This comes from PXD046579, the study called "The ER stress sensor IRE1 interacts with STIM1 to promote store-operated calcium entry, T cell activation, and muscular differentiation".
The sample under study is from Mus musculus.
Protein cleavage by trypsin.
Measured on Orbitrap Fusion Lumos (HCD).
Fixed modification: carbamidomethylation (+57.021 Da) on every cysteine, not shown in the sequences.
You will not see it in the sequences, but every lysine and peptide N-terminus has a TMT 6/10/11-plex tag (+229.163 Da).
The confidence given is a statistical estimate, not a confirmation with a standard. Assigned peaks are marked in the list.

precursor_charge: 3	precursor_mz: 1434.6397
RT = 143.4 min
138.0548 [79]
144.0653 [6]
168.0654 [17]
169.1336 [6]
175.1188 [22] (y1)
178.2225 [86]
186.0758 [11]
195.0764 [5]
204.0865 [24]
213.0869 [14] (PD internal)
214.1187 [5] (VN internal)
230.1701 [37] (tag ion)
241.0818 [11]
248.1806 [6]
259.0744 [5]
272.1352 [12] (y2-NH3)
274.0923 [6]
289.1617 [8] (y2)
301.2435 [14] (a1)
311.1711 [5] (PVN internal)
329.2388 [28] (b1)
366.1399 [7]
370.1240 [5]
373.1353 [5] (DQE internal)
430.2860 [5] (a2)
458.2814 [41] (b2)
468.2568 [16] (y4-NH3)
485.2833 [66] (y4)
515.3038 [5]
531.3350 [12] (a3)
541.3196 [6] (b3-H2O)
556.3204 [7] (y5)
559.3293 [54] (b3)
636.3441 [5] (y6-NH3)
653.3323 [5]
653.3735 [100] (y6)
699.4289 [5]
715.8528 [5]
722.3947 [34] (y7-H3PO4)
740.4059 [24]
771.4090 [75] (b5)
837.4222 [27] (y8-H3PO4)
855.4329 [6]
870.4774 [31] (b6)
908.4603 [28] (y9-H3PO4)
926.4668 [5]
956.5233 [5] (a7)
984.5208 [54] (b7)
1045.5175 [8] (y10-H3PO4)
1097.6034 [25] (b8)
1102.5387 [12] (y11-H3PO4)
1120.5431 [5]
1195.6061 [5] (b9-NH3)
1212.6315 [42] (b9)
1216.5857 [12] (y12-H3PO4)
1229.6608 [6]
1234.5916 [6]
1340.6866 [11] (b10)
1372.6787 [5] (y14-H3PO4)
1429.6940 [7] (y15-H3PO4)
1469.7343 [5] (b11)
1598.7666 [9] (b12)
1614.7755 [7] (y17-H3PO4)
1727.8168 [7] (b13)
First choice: VETPDVNLDQEEEIQM[Oxidation]ETDEGQGGVNGHADS[Phospho]PAPVNR
Confidence in the match: very high, 99%
Other possibilities: none
Modified residues: oxidation on M16 and phosphorylation on S31 | Formula: C170[13C]4H275N49[15N]O73PS | Mass error: +1.5 ppm | Explained intensity: 72% | Backbone bonds with an ion: 17 of 36 | From protein: DNA replication licensing factor MCM6 (Mcm6, P97311) | Taxon: Mus musculus | Observed mass: 4300.897 Da | Residues whose order the peaks leave open: P4-D5, I14-S31, P34-V35